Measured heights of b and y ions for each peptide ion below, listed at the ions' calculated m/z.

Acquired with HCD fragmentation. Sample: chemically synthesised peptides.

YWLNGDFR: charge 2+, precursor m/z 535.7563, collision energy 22
175.119 1 y1
322.187 10 y2
350.150 60 b2
361.185 1 y6^2
454.225 9 y7^2
463.234 8 b3
494.236 9 y4
577.277 2 b4
608.279 35 y5
721.363 100 y6
749.325 3 b6
907.442 8 y7

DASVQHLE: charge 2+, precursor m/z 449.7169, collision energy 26
148.060 8 y1
187.071 48 b2
261.145 4 y2
274.103 16 b3
313.169 4 y5^2
356.685 10 y6^2
373.172 2 b4
392.203 3 y7^2
398.203 27 y3
526.262 39 y4
625.330 28 y5
638.289 3 b6
712.362 100 y6
751.373 2 b7
783.400 1 y7

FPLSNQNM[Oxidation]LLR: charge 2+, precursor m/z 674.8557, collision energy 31
175.119 35 y1
245.128 55 b2
288.203 10 y2
358.213 17 b3
395.716 1 y6^2
401.287 8 y3
445.245 9 b4
452.737 2 y7^2
496.253 3 y8^2
548.323 7 y4
552.795 5 y9^2
559.287 7 b5
601.322 100 y10^2
662.365 17 y5
687.346 2 b6
790.424 19 y6
904.467 25 y7
991.499 79 y8
1104.583 41 y9
1201.636 6 y10

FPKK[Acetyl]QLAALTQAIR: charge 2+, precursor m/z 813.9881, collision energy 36
175.119 38 y1
245.128 20 b2
373.223 9 b3
543.329 22 b4
588.346 18 y5
671.388 7 b5
691.928 11 y12^2
701.430 21 y6
740.454 24 y13^2
772.468 40 y7
843.505 75 y8
956.589 76 y9
1084.647 100 y10
1254.753 80 y11
1382.848 24 y12

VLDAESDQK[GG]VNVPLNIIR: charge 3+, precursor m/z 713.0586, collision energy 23
175.119 3 y1
213.160 21 b2
288.203 2 y2
328.187 10 b3
363.237 28 y6^2
399.224 5 b4
401.287 1 y3
412.771 3 y7^2
515.330 3 y4
528.266 7 b5
550.765 5 b9^2
600.299 5 b10^2
615.298 2 b6
628.414 2 y5
640.396 3 y10^2
657.320 18 b11^2
704.425 3 y11^2
706.854 29 b12^2
725.467 100 y6
730.325 2 b7
761.939 2 y12^2
805.455 10 y13^2
824.535 8 y7
858.384 4 b8
869.976 7 y14^2
905.495 7 y15^2
938.578 18 y8
963.008 36 y16^2
1019.550 4 y17^2
1037.647 4 y9
1100.522 3 b9
1199.590 3 b10
1313.633 2 b11
1412.702 4 b12

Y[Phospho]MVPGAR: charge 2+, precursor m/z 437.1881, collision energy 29
175.119 9 y1
200.619 4 y4^2
303.178 4 y3
375.077 18 b2
400.230 100 y4
474.146 1 b3
499.299 19 y5
630.339 4 y6

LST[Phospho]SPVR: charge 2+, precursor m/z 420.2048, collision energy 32
175.119 39 y1
201.123 33 b2
229.640 12 y4^2
274.187 7 y2
371.240 100 y3
458.272 91 y4
726.318 13 y6

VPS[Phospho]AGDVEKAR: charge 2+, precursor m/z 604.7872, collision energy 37
175.119 46 y1
197.128 36 b2
246.156 21 y2
301.685 9 y5^2
359.198 10 y6^2
364.127 9 b3
374.251 46 y3
387.709 28 y7^2
423.227 16 y8^2
503.294 59 y4
555.253 4 y10^2
602.362 100 y5
607.212 2 b6
717.389 46 y6
774.410 78 y7
845.448 82 y8

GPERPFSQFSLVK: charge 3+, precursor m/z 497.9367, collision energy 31
147.113 50 y1
155.081 25 b2
220.616 8 b4^2
246.181 39 y2
269.143 7 b5^2
284.124 4 b3
297.186 4 y5^2
342.677 14 b6^2
359.265 12 y3
386.193 14 b7^2
440.225 20 b4
446.297 41 y4
450.222 13 b8^2
523.756 5 b9^2
526.792 3 y9^2
537.278 1 b5
567.272 3 b10^2
593.366 63 y5
604.843 24 y10^2
669.364 100 y11^2
684.346 18 b6
717.891 6 y12^2
721.424 17 y6
771.378 15 b7
808.456 20 y7
899.437 17 b8
955.525 4 y8
1052.578 7 y9
1133.537 3 b10

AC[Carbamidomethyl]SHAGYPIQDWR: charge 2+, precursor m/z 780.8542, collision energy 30
175.119 15 y1
232.075 4 b2
361.198 100 y2
456.166 31 b4
476.225 5 y3
527.203 33 b5
584.225 16 b6
604.284 9 y4
621.804 25 y10^2
665.320 18 y11^2
745.336 4 y12^2
747.288 36 b7
814.421 79 y6
957.425 3 b9
977.484 17 y7
1034.505 95 y8
1105.542 61 y9
1200.510 20 b11
1242.601 10 y10
1329.633 9 y11

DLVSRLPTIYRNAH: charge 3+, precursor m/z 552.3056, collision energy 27
156.077 30 y1
227.114 2 y2
229.118 28 b2
328.187 4 b3
330.664 3 y5^2
342.706 2 b6^2
387.206 4 y6^2
441.756 1 b8^2
486.257 5 y8^2
497.258 3 y4
571.320 4 b5
620.849 2 y10^2
657.880 2 b11^2
660.321 12 y5
664.365 54 y11^2
684.404 6 b6
713.899 100 y12^2
714.902 25 b12^2
750.420 42 b13^2
773.405 5 y6
874.453 3 y7
882.504 5 b8
971.506 2 y8

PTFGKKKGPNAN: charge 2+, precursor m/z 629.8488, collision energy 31
133.061 73 y1
199.108 49 b2
346.176 10 b3
403.198 8 b4
415.194 9 y4
457.264 10 y9^2
472.215 14 y5
528.303 24 b10^2
530.799 91 y10^2
531.293 68 b5
563.822 53 b11^2
581.322 100 y11^2
600.310 24 y6
659.388 14 b6
728.405 40 y7
787.482 19 b7
844.504 10 b8
856.500 16 y8
913.521 53 y9
1060.590 44 y10
1161.637 19 y11